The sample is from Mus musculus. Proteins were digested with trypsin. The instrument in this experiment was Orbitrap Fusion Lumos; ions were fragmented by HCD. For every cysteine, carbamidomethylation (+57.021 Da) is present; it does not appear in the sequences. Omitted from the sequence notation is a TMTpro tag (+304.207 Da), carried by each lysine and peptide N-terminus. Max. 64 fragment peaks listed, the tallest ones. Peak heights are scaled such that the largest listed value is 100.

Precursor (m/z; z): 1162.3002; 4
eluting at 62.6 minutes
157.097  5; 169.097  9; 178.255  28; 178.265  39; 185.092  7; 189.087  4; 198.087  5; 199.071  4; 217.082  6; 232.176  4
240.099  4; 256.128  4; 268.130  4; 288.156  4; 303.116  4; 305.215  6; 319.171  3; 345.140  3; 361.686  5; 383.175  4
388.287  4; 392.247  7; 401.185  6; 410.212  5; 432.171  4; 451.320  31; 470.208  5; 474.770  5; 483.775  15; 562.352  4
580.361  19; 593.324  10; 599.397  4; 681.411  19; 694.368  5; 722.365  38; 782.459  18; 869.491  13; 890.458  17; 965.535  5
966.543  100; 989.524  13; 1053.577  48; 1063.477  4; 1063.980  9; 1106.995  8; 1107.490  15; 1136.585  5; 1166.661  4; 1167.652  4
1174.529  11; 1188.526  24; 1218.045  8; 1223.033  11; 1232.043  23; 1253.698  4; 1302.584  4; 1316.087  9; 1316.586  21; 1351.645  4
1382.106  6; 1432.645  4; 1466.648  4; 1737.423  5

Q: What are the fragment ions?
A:
451.320,y1 +K
580.361,y2 +E
681.411,y3 +T
782.459,y4 +T
869.491,y5 +S
966.543,y6 +P
483.775,y6^2
1053.577,y7 +S
1166.661,y8 +L
1253.698,y9 +S
392.247,b1 +S
593.324,b3 +SN
722.365,b4 +E
890.458,b6 +PA
989.524,b7 +V
1136.585,b8 +F
1063.477,b16^2
1106.995,b17^2 +S
1188.526,b18^2 +Y
1232.043,b19^2 +S
1316.087,b21^2 +PA
562.352,y2-18
474.770,y6-18^2
1223.033,b19-18^2
1466.648,b24-18^2
694.368,a4
157.097,int SP-28
169.097,int PA
185.092,int SP
189.087,int TS
199.071,int SE-18
217.082,int SE
256.128,int SPA
288.156,int TSV
345.140,int SEQ
401.185,int PAMT
432.171,int SEQS
305.215,whole tag
1063.980,b16^2 isotope
1107.490,b17^2 isotope
1316.586,b21^2 isotope

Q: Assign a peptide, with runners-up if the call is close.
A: SSNEPAVFSEDDEERESYSPAMTSVSEQSLSPSTTEK
P(correct): 0.99
Other possibilities: none close

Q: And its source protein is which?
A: Cardiomyopathy-associated protein 5 (Cmya5, Q70KF4), residues 842 to 878.

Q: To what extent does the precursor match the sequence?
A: The error is +1.8 ppm, given a calculated m/z of 1162.2981.

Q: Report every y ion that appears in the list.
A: y1, y2, y3, y4, y5, y6, y7, y8 and y9.